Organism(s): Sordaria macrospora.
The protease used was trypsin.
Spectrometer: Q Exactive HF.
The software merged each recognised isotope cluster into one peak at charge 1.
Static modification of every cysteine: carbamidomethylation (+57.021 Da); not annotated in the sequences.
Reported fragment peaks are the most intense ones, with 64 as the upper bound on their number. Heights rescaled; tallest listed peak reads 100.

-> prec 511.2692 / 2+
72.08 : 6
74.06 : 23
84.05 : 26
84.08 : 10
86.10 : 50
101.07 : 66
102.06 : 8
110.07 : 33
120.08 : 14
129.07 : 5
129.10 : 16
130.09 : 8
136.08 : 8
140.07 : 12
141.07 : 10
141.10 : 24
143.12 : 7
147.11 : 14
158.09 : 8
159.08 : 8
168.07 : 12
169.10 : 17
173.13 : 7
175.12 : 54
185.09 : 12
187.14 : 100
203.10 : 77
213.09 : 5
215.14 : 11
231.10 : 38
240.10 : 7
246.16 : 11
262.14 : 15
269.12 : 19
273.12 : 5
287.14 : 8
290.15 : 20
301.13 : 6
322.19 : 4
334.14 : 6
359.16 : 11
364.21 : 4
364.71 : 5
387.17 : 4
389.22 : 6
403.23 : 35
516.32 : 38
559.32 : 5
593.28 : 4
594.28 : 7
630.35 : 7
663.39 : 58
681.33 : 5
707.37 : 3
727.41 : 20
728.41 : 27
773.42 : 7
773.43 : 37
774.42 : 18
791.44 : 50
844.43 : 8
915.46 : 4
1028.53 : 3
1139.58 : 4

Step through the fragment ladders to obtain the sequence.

The uncharged mass of the precursor at m/z 511.2692 (2+) is 1020.524 Da.

y series (read from the C-terminus; start 19.018, water plus a proton):
y1 175.12: +156.10 = R
y2 290.15: +115.03 = D
y3 403.23: +113.08 = L/I
y4 516.32: +113.09 = L/I
y5 663.39: +147.07 = F
y6 791.44: +128.05 = Q
How far from the last y ion to MH+? 230.09 = a gap, perhaps E + T, or M + V

b fragments, read from the N-terminus, starting with one proton (1.007):
b2 231.10: +230.09 = a gap, perhaps E + T, or M + V
b3 359.16: +128.06 = Q

So far the sequence reads <230.09>QFLLDR, with masses in place of the unread parts. Any L could be I.

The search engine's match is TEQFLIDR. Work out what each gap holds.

TE accounts for the 230.09 gap (calc. 230.090).
Peptide mass: 1020.524 Da (calculated).

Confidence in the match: 0.99
Ion assignments:
m/z 74.06: a1
m/z 84.05: E-H2O immonium
m/z 86.10: L/I immonium
m/z 101.07: Q immonium
m/z 102.06: E immonium
m/z 120.08: F immonium
m/z 158.09: y1-NH3
m/z 175.12: y1
m/z 203.10: a2
m/z 213.09: b2-H2O
m/z 231.10: b2
m/z 273.12: y2-NH3
m/z 290.15: y2
m/z 359.16: b3
m/z 389.22: int. QFL
m/z 403.23: y3
m/z 516.32: y4
m/z 663.39: y5
m/z 773.43: y6-H2O
m/z 774.42: y6-NH3
m/z 791.44: y6